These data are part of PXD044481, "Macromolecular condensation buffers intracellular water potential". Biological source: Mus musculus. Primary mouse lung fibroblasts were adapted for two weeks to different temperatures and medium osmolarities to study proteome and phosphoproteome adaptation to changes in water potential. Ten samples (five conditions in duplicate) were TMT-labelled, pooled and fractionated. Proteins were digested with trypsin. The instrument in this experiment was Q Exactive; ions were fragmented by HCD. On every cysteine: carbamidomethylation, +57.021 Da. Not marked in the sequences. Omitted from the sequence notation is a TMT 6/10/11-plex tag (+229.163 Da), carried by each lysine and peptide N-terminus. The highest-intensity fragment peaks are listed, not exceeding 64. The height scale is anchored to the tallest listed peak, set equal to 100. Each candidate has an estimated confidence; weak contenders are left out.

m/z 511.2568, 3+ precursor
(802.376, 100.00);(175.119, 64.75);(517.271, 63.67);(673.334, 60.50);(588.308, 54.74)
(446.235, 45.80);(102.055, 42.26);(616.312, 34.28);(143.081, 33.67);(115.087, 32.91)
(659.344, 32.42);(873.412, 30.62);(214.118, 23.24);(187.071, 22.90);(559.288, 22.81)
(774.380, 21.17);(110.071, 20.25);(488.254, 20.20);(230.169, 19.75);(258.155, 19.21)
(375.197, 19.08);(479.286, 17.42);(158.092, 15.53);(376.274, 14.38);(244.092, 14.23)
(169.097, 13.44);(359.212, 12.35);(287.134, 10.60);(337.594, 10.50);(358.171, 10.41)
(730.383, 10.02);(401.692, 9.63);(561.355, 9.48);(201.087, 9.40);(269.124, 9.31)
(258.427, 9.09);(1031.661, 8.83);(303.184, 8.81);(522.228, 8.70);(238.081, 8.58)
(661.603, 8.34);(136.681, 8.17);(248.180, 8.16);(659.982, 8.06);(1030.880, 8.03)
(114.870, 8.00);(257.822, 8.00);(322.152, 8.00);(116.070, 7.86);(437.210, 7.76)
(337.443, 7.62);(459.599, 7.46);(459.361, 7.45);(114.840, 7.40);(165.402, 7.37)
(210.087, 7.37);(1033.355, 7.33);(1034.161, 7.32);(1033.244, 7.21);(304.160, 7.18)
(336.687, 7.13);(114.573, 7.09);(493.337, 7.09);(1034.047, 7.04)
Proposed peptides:
* EEAGGEAAAAAAER 99%
Mods: only the fixed ones | Theoretical neutral mass: 1530.7477 Da | Intensity explained: 71% | Cleavages seen: 13 of 13 | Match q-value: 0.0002 | Source protein: AT-rich interactive domain-containing protein 1A (Arid1a, A2BH40) | Position in protein: 32-45 | Protein's organism: Mus musculus | Observed mass: 1530.749 Da | Order not shown by the fragments: none
Peak assignments: 102.055 [immonium E], 115.087 [internal AA-28], 143.081 [internal AA], 158.092 [y1-17], 175.119 [y1], 187.071 [internal GE], 201.087 [internal EA], 214.118 [internal AAA], 230.169 [cleaved tag], 244.092 [internal GGE], 287.134 [y2-17], 304.160 [y2], 358.171 [y3-17], 359.212 [b1], 375.197 [y3], 446.235 [y4], 488.254 [b2], 517.271 [y5], 559.288 [b3], 588.308 [y6], 616.312 [b4], 659.344 [y7], 673.334 [b5], 730.383 [y8], 774.380 [a6], 802.376 [b6], 873.412 [b7]